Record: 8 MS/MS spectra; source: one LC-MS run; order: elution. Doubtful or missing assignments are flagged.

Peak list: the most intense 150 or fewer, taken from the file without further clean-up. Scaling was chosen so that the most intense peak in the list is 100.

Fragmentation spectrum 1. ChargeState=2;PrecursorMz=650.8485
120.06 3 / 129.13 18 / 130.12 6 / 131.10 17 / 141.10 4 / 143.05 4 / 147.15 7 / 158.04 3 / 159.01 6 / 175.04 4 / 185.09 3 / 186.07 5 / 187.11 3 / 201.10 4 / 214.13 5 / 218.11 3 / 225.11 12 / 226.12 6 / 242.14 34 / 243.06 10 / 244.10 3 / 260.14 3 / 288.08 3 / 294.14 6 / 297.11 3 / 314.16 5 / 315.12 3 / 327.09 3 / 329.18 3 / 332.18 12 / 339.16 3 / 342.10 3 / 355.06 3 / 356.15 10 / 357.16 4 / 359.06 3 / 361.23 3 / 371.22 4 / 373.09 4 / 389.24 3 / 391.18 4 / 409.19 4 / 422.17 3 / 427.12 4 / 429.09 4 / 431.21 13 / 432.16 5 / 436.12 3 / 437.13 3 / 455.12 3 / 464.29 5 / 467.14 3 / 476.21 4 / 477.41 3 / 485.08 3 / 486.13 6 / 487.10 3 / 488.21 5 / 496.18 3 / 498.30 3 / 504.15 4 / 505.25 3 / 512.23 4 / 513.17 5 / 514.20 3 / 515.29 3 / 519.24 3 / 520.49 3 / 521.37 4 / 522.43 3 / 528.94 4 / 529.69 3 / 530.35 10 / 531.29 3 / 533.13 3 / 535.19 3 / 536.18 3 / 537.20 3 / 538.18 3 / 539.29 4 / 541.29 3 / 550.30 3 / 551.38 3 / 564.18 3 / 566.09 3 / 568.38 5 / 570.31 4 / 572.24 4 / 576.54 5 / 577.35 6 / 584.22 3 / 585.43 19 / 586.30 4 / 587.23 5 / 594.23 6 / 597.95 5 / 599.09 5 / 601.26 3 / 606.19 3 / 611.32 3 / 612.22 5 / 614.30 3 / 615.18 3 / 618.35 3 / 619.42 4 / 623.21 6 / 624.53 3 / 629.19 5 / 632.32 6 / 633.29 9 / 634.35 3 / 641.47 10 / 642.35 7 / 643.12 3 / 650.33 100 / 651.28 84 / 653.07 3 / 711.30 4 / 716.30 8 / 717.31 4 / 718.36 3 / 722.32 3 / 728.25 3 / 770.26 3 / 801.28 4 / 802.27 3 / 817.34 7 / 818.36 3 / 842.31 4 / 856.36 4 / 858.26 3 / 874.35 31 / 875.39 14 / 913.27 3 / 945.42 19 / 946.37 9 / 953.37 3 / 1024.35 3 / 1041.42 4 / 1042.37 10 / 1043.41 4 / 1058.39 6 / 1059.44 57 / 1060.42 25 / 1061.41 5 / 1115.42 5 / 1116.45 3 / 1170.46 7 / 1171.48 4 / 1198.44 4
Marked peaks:
- y1, 147.15
- y2, 218.11
- y3, 332.18
- y4, 431.21
- y5, 530.35
- y6, 716.30
- y7, 817.34
- y8, 874.35
- y9, 945.42
- y10, 1059.44
- y11++, 594.23
- b2, 242.14
- b3, 356.15
- b4, 427.12
- y1-H2O, 129.13
- y2-NH3, 201.10
- y3-H2O, 314.16
- y5-NH3, 513.17
- y8-H2O, 856.36
- y10-NH3, 1042.37
- y11-NH3, 1170.46
- b2-NH3, 225.11
- b3-NH3, 339.16
- b5-NH3, 467.14
- a2, 214.13
- b6 or y11-H2O++, 585.43
- y4 isotope, 432.16
- y5 isotope, 531.29
- y6 isotope, 717.31
- y7 isotope, 818.36
- y8 isotope, 875.39
- y9 isotope, 946.37
- y10-NH3 isotope, 1043.41
- y10 isotope, 1060.42
- y11-NH3 isotope, 1171.48
Best hit: IQNAGTE[Carbamidomethyl]VVNAK [fair, 70%]

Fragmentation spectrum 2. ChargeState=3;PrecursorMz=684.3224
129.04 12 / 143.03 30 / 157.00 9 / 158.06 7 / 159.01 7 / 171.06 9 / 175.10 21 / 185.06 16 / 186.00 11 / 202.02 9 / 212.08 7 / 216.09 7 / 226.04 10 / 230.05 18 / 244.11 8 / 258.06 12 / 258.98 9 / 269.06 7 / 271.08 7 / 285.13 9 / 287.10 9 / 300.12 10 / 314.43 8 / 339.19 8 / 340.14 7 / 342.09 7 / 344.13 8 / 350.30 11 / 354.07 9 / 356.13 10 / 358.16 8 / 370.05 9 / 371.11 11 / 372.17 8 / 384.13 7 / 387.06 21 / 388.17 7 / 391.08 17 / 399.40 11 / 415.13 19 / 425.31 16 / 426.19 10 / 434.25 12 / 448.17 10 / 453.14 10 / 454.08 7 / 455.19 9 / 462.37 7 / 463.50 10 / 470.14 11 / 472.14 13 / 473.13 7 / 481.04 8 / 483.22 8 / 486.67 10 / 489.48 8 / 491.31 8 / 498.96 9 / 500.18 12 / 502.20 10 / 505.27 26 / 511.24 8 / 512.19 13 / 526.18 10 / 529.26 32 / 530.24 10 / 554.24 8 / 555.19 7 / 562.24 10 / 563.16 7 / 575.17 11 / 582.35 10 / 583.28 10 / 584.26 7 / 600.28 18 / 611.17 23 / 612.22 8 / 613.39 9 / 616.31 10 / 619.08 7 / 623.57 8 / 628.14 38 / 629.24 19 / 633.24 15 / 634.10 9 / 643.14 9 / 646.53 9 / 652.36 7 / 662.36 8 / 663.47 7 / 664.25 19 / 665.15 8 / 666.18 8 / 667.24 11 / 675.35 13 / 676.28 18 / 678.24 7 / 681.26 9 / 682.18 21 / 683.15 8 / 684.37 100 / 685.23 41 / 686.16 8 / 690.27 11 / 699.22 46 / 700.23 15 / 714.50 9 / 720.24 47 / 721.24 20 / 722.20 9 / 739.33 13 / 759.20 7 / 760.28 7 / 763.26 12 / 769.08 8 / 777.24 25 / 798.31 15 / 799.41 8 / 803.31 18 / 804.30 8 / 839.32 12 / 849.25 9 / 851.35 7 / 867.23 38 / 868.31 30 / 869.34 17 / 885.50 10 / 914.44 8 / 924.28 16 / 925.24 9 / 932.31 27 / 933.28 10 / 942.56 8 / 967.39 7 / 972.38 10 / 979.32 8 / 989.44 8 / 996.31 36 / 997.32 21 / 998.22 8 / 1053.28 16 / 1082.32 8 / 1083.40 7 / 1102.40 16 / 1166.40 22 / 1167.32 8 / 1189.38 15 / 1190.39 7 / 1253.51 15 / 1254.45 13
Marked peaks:
- y1, 175.10
- y3, 391.08
- y4, 505.27
- y5, 633.24
- y6, 720.24
- y7, 867.23
- y8, 996.31
- y10, 1166.40
- y11, 1253.51
- b1, 129.04
- b2, 230.05
- b3, 344.13
- b4, 415.13
- b5, 472.14
- b6, 529.26
- b7, 628.14
- b8, 699.22
- b9, 798.31
- y1-H2O, 157.00
- y2-NH3, 287.10
- y7-H2O, 849.25
- y8-NH3, 979.32
- b7-NH3, 611.17
- b8-H2O, 681.26
- a2, 202.02
- y7++ or b10-H2O++, 434.25
- b6 isotope, 530.24
- b7-NH3 isotope, 612.22
- b7 isotope, 629.24
- b8 isotope, 700.23
- y6 isotope, 721.24
- b9 isotope, 799.41
- y8 isotope, 997.32
- y10 isotope, 1167.32
- y11 isotope, 1254.45
Best hit: [Carbamidomethyl]-ATNAGGVAVSGLEM[Oxidation]SQNSER [tentative, 50%]

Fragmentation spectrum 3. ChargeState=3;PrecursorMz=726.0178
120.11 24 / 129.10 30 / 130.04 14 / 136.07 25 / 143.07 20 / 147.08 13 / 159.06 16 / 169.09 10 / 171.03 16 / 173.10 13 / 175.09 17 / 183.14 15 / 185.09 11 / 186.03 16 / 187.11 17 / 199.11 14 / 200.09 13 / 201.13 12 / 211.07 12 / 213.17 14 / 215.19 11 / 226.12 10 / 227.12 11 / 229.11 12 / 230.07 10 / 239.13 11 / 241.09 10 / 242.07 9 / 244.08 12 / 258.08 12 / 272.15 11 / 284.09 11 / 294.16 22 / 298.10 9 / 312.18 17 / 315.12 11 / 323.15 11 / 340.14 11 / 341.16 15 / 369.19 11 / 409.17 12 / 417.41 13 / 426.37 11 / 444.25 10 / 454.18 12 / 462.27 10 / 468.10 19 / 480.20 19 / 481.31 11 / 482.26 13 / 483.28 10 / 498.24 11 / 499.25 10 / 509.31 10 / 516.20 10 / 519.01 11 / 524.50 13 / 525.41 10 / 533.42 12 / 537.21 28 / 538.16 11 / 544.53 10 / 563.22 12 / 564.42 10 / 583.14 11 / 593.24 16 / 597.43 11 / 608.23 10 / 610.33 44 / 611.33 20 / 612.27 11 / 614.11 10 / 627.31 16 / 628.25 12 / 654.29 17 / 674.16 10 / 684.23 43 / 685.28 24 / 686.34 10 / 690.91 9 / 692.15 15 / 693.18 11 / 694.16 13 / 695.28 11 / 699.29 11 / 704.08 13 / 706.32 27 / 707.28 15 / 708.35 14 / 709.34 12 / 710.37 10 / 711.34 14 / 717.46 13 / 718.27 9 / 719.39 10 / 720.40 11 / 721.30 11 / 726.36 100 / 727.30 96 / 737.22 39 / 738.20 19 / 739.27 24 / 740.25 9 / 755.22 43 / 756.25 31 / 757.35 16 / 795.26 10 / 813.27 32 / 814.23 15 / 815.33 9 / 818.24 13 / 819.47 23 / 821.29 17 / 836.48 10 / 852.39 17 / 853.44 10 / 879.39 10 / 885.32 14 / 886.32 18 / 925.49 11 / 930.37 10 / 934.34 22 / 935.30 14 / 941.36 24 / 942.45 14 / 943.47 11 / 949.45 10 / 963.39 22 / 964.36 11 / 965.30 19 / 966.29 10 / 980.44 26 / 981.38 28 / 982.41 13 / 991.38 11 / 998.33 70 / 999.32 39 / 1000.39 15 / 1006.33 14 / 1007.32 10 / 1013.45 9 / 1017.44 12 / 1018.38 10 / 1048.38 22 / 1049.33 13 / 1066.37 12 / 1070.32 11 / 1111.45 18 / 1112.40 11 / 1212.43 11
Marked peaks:
- y1, 175.09
- y4, 480.20
- y5, 627.31
- y7, 885.32
- y8, 1013.45
- y9, 1070.32
- b2, 171.03
- b5, 593.24
- b6, 706.32
- b7, 819.47
- b8, 934.34
- a2, 143.07
- immonium F, 120.11
- b6 isotope, 707.28
- b8 isotope, 935.30
Best hit: VAH[Carbamidomethyl]LDILDTAGQEEFSAM[Oxidation]R [tentative, 60%]; VAHLD[Carbamidomethyl]ILDTAGQEEFSAM[Oxidation]R [speculative, 15%]

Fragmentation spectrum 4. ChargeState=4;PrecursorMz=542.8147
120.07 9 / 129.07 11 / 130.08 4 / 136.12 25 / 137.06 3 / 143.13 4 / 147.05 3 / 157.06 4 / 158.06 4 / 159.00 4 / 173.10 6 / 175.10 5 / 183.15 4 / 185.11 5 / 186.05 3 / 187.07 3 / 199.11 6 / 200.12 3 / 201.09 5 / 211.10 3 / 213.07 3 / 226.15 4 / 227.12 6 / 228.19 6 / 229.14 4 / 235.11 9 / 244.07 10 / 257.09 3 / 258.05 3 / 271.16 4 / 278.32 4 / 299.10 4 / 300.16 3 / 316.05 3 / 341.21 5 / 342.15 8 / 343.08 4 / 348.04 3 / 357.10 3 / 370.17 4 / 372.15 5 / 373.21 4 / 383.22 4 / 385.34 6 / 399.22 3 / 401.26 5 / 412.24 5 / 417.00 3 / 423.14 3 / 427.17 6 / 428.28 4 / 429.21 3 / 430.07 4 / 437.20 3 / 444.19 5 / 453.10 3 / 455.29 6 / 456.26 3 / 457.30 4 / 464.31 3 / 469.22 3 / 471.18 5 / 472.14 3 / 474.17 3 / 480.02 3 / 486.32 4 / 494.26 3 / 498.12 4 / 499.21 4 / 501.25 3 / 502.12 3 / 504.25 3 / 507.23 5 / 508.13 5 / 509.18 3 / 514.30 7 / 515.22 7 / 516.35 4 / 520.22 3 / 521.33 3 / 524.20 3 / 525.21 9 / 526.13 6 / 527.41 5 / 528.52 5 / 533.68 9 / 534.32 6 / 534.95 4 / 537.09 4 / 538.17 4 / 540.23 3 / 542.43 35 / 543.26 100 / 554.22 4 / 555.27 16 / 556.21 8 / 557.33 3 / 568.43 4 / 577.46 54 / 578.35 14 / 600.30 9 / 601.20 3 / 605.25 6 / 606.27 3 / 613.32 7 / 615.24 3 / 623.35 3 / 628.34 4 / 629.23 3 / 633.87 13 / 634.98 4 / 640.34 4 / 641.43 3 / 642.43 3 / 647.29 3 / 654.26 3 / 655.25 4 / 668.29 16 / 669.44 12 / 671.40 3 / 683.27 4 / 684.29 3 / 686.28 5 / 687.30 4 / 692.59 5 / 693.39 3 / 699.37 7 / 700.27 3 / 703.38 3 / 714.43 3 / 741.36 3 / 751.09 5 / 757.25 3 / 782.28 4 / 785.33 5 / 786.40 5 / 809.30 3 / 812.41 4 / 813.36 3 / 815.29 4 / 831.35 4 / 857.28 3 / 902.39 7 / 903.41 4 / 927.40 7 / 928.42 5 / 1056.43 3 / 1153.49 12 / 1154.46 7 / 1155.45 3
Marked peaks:
- y1, 147.05
- y2, 244.07
- y3, 372.15
- y4, 471.18
- y5, 600.30
- y6, 699.37
- y7, 812.41
- y8, 927.40
- y9, 1056.43
- y10, 1153.49
- y10++, 577.46
- y11++, 633.87
- y13++, 751.09
- y16+++, 605.25
- b2, 299.10
- b4, 427.17
- b5, 555.27
- b5++, 278.32
- b6, 668.29
- b7, 831.35
- b8, 902.39
- b14++, 785.33
- a2, 271.16
- immonium Y, 136.12
- b5 isotope, 556.21
- y5 isotope, 601.20
- y6 isotope, 700.27
- b8 isotope, 903.41
- y8 isotope, 928.42
- y10 isotope, 1154.46
Best hit: [Carbamidomethyl]-KIGAQIYALPEDLVEVKPK [tentative, 60%]; K[Carbamidomethyl]IGAQIYALPEDLVEVKPK [speculative, 15%]

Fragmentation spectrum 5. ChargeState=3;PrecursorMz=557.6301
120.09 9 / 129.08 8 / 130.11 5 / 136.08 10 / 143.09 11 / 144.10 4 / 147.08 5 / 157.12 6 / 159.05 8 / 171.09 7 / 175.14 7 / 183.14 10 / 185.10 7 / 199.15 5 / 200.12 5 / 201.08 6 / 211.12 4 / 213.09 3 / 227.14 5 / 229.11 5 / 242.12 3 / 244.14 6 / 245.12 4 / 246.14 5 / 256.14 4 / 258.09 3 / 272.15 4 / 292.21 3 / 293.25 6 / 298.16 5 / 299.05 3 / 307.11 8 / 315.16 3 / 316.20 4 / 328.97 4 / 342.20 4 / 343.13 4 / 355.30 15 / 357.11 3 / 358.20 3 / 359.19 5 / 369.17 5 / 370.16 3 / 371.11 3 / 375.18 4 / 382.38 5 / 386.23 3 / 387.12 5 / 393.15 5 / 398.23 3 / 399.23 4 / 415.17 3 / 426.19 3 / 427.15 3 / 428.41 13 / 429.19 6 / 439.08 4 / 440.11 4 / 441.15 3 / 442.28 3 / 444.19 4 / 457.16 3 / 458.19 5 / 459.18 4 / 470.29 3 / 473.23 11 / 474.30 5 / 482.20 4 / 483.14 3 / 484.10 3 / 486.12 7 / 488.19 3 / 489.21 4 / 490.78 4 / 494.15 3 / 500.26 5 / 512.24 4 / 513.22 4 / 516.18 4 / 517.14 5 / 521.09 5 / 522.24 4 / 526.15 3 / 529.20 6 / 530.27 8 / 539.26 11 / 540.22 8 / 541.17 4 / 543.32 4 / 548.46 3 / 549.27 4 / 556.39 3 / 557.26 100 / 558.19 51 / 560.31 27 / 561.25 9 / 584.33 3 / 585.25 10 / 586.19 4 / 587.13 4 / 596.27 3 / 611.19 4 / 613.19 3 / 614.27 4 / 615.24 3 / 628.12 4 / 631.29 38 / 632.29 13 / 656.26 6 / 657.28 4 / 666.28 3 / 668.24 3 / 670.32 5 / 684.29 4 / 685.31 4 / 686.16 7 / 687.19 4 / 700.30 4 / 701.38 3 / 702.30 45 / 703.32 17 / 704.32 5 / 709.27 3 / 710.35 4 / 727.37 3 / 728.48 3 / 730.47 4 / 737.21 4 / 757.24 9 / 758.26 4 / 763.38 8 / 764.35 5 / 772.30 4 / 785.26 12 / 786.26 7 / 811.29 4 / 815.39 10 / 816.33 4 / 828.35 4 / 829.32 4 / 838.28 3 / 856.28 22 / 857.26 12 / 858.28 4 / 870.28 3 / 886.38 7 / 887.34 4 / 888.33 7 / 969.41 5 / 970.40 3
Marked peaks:
- y1, 175.14
- y2, 246.14
- y3, 359.19
- y4, 473.23
- y5, 560.31
- y6, 631.29
- y7, 702.30
- y8, 815.39
- y9, 886.38
- b2, 171.09
- b5, 585.25
- b6, 656.26
- b7, 785.26
- b8, 856.28
- b9, 969.41
- y2-NH3, 229.11
- y6-NH3, 614.27
- y7-H2O, 684.29
- y7-NH3, 685.31
- b8-H2O, 838.28
- a2, 143.09
- a3, 242.12
- y4 isotope, 474.30
- y5 isotope, 561.25
- b5 isotope, 586.19
- y6 isotope, 632.29
- y7 isotope, 703.32
- y8 isotope, 816.33
- b8 isotope, 857.26
- y9 isotope, 887.34
- b9 isotope, 970.40
Best hit: VAVEE[Carbamidomethyl]AEALAASNLAR [tentative, 60%]; VAVEEAE[Carbamidomethyl]ALAASNLAR [speculative, 10%]

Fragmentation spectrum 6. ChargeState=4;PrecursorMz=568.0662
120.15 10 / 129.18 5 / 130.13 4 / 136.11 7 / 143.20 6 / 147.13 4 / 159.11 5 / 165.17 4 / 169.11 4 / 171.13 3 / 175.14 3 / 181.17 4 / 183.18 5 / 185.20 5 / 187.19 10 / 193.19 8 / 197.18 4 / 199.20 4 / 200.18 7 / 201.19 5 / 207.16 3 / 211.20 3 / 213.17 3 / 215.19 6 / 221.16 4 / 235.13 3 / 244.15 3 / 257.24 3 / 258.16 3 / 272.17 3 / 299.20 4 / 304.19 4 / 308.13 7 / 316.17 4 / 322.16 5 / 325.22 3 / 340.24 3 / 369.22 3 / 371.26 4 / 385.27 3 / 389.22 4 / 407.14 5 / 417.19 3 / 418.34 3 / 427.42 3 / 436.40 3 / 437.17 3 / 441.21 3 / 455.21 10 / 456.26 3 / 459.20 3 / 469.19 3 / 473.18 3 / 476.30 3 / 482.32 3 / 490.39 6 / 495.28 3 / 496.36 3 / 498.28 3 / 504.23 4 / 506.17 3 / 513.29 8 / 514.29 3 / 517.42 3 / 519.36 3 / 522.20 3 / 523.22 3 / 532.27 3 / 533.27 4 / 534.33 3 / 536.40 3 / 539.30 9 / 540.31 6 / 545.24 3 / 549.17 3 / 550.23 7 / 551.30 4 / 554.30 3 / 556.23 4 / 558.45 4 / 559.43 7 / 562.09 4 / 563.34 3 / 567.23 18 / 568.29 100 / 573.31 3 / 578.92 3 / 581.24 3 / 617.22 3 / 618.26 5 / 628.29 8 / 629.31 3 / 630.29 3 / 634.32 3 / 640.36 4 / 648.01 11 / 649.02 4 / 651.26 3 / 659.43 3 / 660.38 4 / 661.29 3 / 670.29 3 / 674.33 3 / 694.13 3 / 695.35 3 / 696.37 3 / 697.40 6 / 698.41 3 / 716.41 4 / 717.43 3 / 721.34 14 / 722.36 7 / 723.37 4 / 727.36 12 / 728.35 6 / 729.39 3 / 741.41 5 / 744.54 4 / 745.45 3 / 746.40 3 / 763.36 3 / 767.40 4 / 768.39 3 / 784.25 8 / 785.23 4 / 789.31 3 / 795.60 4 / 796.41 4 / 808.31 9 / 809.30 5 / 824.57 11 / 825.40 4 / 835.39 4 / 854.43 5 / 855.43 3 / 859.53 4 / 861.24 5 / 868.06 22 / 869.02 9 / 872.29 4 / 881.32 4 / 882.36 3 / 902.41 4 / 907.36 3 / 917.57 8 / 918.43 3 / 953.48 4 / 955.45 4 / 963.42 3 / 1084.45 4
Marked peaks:
- y1, 147.13
- y2, 244.15
- y4, 513.29
- y5, 628.29
- y6, 741.41
- y7, 854.43
- y8, 953.48
- y11++, 659.43
- y13++, 767.40
- y15++, 824.57
- y15+++, 550.23
- y16++, 868.06
- y17++, 917.57
- b2, 221.16
- b3, 322.16
- b10++, 476.30
- b11++, 533.27
- a2, 193.19
- immonium Y, 136.11
- y4 isotope, 514.29
- y5 isotope, 629.31
- y7 isotope, 855.43
Best hit: GYTLVSGGTDNHLVLLDLRPK selected as M+1 [firm, 99%]
Elemental formula: C101H166N28O31 | Share of listed intensity explained: 17% | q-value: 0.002 | Protein match: glycine hydroxymethyltransferase (A0A913WPK2)

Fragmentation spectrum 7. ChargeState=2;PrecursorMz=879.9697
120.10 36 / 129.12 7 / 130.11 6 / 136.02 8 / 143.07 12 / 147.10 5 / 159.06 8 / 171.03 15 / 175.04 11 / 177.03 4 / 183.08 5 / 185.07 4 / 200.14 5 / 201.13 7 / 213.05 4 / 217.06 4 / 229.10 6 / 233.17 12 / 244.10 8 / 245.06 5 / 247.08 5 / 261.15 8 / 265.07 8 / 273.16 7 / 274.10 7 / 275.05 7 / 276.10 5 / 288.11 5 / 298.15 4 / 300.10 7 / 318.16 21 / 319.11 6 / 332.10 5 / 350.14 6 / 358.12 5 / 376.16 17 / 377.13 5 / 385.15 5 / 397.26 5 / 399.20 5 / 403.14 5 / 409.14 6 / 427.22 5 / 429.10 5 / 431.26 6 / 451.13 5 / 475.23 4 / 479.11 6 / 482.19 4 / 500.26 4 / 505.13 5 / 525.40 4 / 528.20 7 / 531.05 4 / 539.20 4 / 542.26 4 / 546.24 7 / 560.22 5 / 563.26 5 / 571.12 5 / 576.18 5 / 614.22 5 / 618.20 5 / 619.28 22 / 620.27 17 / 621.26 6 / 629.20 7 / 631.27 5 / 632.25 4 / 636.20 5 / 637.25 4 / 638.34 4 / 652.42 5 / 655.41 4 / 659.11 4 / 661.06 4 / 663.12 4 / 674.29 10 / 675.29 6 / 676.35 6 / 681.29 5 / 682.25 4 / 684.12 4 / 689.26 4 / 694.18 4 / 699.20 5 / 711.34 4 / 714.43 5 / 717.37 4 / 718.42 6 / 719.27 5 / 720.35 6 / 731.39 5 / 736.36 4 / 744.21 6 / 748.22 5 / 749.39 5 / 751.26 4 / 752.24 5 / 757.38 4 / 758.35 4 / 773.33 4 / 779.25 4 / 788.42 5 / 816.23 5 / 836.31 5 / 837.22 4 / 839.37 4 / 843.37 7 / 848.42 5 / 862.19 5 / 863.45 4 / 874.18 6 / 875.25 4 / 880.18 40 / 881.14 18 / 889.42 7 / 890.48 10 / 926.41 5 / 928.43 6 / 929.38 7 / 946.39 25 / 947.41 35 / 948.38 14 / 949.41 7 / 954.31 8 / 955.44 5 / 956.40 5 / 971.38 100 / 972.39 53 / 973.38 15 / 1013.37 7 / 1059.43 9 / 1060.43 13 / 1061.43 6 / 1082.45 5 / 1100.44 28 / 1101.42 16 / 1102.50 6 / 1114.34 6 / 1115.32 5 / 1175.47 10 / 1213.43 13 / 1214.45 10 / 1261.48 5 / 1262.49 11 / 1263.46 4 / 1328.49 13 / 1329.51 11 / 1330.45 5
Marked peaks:
- y1, 175.04
- y2, 274.10
- y5, 674.29
- y6, 773.33
- y8, 971.38
- y9, 1100.44
- y10, 1213.43
- y11, 1328.49
- b2, 171.03
- b3, 318.16
- b4, 431.26
- b5, 546.24
- b7, 788.42
- y3-H2O, 385.15
- y9-H2O, 1082.45
- b3-H2O, 300.10
- b5-H2O, 528.20
- a2, 143.07
- a6, 631.27
- immonium F, 120.10
- y8 isotope, 972.39
- y9 isotope, 1101.42
- y10 isotope, 1214.45
- y11 isotope, 1329.51
Best hit: AVFIDLEPTVVD[Carbamidomethyl]EVR [fair, 65%]; AVFIDLEPTVVDE[Carbamidomethyl]VR [speculative, 10%]

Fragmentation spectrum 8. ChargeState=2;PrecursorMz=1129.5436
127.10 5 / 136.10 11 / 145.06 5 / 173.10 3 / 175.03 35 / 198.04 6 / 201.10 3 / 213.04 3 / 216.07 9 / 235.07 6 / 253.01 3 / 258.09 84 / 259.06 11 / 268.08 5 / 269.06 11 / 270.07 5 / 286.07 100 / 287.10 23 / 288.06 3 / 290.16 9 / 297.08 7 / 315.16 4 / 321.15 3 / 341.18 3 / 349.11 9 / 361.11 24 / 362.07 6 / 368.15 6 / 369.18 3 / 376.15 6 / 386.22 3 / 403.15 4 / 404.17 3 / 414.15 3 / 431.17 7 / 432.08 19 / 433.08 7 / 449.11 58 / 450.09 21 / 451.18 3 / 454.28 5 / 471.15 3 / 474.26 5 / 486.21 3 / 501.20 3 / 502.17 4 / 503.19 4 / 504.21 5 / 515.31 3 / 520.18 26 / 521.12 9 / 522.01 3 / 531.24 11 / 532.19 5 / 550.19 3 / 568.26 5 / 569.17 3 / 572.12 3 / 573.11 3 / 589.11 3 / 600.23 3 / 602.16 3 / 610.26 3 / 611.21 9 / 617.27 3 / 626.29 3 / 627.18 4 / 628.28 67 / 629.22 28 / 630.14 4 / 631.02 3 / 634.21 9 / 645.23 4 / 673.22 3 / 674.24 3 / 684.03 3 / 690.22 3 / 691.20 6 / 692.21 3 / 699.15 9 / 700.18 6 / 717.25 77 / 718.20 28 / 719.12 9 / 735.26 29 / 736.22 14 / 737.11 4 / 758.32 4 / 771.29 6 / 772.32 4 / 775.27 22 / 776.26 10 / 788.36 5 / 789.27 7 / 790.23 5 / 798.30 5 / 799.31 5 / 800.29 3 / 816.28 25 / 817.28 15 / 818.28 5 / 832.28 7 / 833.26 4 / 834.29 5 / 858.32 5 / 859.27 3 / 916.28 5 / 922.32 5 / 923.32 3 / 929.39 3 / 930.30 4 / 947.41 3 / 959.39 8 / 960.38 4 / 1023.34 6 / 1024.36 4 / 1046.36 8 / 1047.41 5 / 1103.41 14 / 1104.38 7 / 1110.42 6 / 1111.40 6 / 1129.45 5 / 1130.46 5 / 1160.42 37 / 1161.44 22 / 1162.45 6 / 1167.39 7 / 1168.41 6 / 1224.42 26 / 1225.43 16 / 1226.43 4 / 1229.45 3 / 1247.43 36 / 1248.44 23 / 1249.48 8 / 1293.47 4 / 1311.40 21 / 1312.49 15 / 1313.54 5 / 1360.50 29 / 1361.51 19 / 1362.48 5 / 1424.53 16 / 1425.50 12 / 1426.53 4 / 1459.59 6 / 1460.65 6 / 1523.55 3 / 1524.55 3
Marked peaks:
- y1, 175.03
- y2, 290.16
- y3, 361.11
- y4, 474.26
- y5, 531.24
- y6, 628.28
- y7, 775.27
- y8, 922.32
- y9, 1023.34
- y10, 1110.42
- y11, 1167.39
- y12, 1224.42
- y13, 1311.40
- y14, 1424.53
- b1, 173.10
- b2, 286.07
- b3, 449.11
- b4, 520.18
- b5, 634.21
- b6, 735.26
- b7, 834.29
- b8, 947.41
- y6-H2O, 610.26
- y6-NH3, 611.21
- y7-NH3, 758.32
- y13-H2O, 1293.47
- b2-H2O, 268.08
- b2-NH3, 269.06
- b3-H2O, 431.17
- b3-NH3, 432.08
- b4-H2O, 502.17
- b5-NH3, 617.27
- b6-H2O, 717.25
- b7-H2O, 816.28
- b8-H2O, 929.39
- b8-NH3, 930.30
- a1, 145.06
- a2, 258.09
- immonium Y, 136.10
- y3 isotope, 362.07
- b3-NH3 isotope, 433.08
- b3 isotope, 450.09
- b4 isotope, 521.12
- y5 isotope, 532.19
- y6 isotope, 629.22
- b6 isotope, 736.22
- y7 isotope, 776.26
- y8 isotope, 923.32
- y9 isotope, 1024.36
- y11 isotope, 1168.41
- y12 isotope, 1225.43
- y13 isotope, 1312.49
- y14 isotope, 1425.50
Best hit: [Carbamidomethyl]-DLYANTVLSGGSTM[Oxidation]FPGIADR [tentative, 55%]; D[Carbamidomethyl]LYANTVLSGGSTM[Oxidation]FPGIADR [speculative, 20%]

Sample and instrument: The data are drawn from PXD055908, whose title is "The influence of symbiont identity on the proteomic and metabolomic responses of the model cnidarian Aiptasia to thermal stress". Species sampled: Exaiptasia diaphana. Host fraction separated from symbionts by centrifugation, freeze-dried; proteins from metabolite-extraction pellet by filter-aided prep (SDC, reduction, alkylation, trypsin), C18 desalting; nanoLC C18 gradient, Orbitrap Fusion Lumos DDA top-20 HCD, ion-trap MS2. Conditions of this sample: material: host tissue fraction (symbionts removed). Protein cleavage by trypsin. The fragmentation method was HCD, and the measurements were made on Orbitrap Fusion Lumos. Low-resolution MS/MS; allow 0.5 m/z on fragment masses.